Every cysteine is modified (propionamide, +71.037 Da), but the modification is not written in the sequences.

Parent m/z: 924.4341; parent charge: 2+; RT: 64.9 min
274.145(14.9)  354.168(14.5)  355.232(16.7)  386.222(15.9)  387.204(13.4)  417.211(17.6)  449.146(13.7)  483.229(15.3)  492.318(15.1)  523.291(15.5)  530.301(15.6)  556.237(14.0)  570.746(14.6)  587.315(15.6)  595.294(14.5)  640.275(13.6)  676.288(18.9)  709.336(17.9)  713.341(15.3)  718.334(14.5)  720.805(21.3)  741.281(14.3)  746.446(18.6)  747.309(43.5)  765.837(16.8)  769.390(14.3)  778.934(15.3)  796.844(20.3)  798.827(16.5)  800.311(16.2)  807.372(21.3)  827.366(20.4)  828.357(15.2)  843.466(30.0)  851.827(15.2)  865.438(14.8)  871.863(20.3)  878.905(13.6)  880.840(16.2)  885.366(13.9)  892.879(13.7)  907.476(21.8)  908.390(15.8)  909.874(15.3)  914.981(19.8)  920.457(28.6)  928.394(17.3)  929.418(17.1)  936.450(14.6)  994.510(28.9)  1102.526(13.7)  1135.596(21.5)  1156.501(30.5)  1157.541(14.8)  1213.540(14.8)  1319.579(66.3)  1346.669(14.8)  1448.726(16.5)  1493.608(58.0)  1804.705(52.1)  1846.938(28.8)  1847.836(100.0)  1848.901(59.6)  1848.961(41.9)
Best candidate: AAIVCYDLTDSSSFER
Confidence: probable, 90%
Modified residues: only the fixed ones; Monoisotopic mass: 1846.8407 Da; Mass error: +7.0 ppm; Cleavages seen: 7 of 15; From protein: Ras-related protein Rab-24 (RAB24, Q969Q5); Protein positions: 83-98; Organism: Homo sapiens; Neutral mass: 1846.854 Da
Interpreted peaks: 827.366 (y7); 928.394 (y8); 1156.501 (y10); 1319.579 (y11); 1493.608 (y12); 747.309 (y12 2+); 796.844 (y13 2+); 355.232 (b4); 807.372 (b7); 920.457 (b8); 1847.836 (p); 387.204 (int(IVC))

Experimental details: The sample comes from Homo sapiens. Experimental condition: material: cerebral cortex; clinical group: Alzheimer disease; extract: sarkosyl-insoluble fraction. Protease for the digest: trypsin. Instrument of acquisition: timsTOF Pro.